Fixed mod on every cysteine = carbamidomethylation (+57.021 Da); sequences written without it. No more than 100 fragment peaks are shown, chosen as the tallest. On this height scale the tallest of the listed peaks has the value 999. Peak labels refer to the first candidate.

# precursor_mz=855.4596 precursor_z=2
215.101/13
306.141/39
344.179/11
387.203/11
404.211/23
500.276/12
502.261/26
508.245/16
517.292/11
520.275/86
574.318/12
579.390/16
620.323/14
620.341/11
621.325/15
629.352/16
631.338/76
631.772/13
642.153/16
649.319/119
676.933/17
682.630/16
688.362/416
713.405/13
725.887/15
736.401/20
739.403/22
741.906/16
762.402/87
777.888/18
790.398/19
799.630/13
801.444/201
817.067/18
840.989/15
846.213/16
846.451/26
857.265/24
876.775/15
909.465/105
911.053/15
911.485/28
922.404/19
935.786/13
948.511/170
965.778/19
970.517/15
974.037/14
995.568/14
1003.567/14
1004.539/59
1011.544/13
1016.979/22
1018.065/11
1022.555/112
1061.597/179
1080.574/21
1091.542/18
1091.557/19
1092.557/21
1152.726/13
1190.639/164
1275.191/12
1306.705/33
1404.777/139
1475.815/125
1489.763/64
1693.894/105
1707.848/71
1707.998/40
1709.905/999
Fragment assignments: b3 = 306.141, internal-K(hib)E = 344.179, y3 = 404.211, y4-NH3 = 500.276, b4-H2O = 502.261, y4 = 517.292, b4 = 520.275, a5 = 621.325, y5 = 631.338, b5 = 649.319, y6 = 688.362, b6 = 762.402, y7 = 801.444, p-H2O^2+ = 846.451, b7 = 909.465, y8 = 948.511, b8-H2O = 1004.539, b8 = 1022.555, y9 = 1061.597, y10 = 1190.639, b11 = 1306.705, y11 = 1404.777, y12 = 1475.815, p = 1709.905
Proposed peptide: SFAK(hib)ELFLGNIEQK (very likely, 90%)
Monoisotopic mass: 1708.9036 Da
Precursor mass error: +0.6 ppm
Share of listed intensity explained: 77%
Bonds covered: 10 of 13
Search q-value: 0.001
From protein: Complex I assembly factor ACAD9, mitochondrial (Acad9, Q8JZN5)
Residues: 42-55
Protein's organism: Mus musculus
Precursor neutral mass: 1708.905 Da
Order not fixed by the main ion series: S1-F2, E12-K14

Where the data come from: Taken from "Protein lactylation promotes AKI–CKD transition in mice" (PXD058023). Sample organism: Mus musculus. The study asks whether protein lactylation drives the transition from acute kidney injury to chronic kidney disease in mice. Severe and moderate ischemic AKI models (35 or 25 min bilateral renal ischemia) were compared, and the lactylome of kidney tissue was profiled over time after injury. Sample conditions: material: kidney. Digest: trypsin. Source instrument: timsTOF Pro. Note that fragments of known charge are reported as if singly charged.